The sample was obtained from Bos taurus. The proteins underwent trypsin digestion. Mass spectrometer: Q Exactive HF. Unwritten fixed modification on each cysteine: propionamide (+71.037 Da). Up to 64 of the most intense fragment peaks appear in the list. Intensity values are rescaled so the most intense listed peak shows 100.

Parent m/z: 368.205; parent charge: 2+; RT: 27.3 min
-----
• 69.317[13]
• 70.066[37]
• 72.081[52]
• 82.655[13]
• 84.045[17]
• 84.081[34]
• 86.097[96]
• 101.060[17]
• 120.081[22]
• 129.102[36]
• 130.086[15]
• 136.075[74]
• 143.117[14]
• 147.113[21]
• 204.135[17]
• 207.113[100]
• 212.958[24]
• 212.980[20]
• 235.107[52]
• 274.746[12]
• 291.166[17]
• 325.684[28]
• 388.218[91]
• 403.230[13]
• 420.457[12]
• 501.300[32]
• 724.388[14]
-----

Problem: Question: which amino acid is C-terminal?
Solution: K (lysine).

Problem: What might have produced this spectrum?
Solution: AYLPSGK
Certainty: 0.99
Other contenders: none found

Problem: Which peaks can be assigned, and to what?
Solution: P immonium = 70.066, K-NH3 immonium = 84.081, L/I immonium = 86.097, y1-H2O = 129.102, y1-NH3 = 130.086, Y immonium = 136.075, y1 = 147.113, y2 = 204.135, a2 = 207.113, b2 = 235.107, y3 = 291.166, y4 = 388.218, y5 = 501.300

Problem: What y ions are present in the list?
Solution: y1, y2, y3, y4 and y5.

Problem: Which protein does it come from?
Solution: Ubiquitin-like-conjugating enzyme ATG3 (ATG3, Q0VCL3), residues 65 to 71.

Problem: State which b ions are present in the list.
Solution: b2.